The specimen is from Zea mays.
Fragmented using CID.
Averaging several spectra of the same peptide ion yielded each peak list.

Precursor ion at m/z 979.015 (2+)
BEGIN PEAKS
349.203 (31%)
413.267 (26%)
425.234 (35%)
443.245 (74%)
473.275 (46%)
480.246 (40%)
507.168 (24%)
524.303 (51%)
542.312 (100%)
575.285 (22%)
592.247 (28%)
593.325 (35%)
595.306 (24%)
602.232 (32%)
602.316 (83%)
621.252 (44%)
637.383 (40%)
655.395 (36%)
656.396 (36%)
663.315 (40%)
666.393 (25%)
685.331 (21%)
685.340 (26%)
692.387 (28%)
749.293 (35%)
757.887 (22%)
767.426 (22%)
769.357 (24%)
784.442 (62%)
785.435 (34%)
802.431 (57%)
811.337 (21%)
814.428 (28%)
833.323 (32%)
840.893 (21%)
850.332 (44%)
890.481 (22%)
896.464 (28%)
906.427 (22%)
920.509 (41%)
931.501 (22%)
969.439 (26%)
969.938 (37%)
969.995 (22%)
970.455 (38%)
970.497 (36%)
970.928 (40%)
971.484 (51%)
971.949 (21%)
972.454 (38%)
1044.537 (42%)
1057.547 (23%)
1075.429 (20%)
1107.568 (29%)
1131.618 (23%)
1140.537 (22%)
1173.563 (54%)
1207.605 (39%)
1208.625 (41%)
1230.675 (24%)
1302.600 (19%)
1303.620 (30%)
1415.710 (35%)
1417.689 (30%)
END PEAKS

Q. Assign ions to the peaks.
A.
473.275	y4
602.316	y5 +E
802.431	y7 +SL
1044.537	y9 +NQ
1173.563	y10 +E
1302.600	y11 +E
1415.710	y12 +L
757.887	y13^2 +V
814.428	y14^2 +L
443.245	b4
542.312	b5 +V
655.395	b6 +L
784.442	b7 +E
425.234	b4-H2O
524.303	b5-H2O
637.383	b6-H2O
969.995	prec-H2O^2
970.497	prec-NH3^2
413.267	TVLV internal
785.435	b7 iso1
1303.620	y11 iso1

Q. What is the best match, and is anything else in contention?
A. {"ETVLVLEENQSLENALR": "very high"}